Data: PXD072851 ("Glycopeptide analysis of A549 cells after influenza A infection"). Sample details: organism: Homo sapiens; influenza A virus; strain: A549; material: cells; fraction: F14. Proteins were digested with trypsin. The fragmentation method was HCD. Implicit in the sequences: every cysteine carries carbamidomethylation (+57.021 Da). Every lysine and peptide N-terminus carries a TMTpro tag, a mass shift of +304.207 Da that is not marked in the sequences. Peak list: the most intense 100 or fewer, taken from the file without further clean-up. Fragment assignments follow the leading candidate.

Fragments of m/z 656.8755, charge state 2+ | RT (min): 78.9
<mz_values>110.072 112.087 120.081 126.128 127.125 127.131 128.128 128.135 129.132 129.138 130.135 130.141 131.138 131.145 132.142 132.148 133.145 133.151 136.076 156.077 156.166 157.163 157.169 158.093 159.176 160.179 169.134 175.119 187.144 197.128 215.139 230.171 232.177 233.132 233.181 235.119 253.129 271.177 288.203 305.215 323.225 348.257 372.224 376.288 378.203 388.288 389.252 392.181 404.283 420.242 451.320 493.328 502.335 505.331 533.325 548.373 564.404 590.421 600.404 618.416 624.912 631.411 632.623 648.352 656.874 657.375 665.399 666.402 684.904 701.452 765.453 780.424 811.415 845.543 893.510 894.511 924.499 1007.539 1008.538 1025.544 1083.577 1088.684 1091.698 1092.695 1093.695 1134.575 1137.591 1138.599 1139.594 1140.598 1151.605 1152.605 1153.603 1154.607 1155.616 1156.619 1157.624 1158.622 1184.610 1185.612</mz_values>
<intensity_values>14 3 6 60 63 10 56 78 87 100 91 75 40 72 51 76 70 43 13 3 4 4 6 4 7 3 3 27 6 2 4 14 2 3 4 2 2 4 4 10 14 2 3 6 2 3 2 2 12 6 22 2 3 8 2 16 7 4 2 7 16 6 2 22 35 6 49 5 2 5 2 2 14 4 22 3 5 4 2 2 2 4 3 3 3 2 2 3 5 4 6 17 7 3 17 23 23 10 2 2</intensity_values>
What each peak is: 175.119 = y(1) +R | 288.203 = y(2) +I | 389.252 = y(3) +T | 502.335 = y(4) +L | 665.399 = y(5) +Y | 780.424 = y(6) +D | 893.510 = y(7) +L | 420.242 = b(1) +D | 533.325 = b(2) +L | 648.352 = b(3) +D | 811.415 = b(4) +Y | 924.499 = b(5) +L | 1025.544 = b(6) +T | 158.093 = y(1)-NH3 | 271.177 = y(2)-NH3 | 372.224 = y(3)-NH3 | 1007.539 = b(6)-H2O | 505.331 = a(2) | 656.874 = prec++ | 378.203 = int YLT | 392.181 = int LDY | 112.087 = immonium R-NH3 | 136.076 = immonium Y | 305.215 = intact tag | 126.128 = reporter | 127.125 = reporter | 127.131 = reporter | 128.128 = reporter | 128.135 = reporter | 129.132 = reporter | 129.138 = reporter | 130.135 = reporter | 130.141 = reporter | 131.138 = reporter | 131.145 = reporter | 132.142 = reporter | 132.148 = reporter | 133.145 = reporter | 133.151 = reporter | 657.375 = prec++ isotope | 666.402 = y(5) isotope | 894.511 = y(7) isotope | 1008.538 = b(6)-H2O isotope
Likeliest peptide: DLDYLTIR
Assignment confidence: 99%
Alternative assignments: -
Mods: only the fixed ones
Theoretical neutral mass: 1311.7359 Da
Explained intensity: 77%
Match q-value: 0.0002
Residues whose order the peaks leave open: none